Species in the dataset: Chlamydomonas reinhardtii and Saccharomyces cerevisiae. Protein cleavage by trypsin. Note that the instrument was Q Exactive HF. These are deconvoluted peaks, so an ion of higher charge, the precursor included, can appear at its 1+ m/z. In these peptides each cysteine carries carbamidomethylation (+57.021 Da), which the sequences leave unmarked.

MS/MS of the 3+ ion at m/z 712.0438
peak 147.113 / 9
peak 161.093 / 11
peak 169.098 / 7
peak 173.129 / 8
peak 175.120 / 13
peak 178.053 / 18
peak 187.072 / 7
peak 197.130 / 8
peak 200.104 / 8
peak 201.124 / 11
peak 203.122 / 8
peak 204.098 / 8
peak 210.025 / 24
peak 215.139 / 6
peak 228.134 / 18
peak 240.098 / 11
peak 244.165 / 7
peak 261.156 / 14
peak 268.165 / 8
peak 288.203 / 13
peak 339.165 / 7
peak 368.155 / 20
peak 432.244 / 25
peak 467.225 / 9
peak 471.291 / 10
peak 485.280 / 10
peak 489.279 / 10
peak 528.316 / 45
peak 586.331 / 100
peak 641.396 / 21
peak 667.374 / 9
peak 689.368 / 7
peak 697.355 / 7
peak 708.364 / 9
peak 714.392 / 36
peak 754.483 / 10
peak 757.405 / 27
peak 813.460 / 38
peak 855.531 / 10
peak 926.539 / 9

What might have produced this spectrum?
1. APVTVAQYGDNYTLLGPLNK, near certain, 99%

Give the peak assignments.
528.316 y5
641.396 y6
261.156 y2
754.483 y7
471.291 y4
855.531 y8
667.374 b7
147.113 y1
268.165 b3
169.098 b2

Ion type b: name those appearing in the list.
b2, b3 and b7.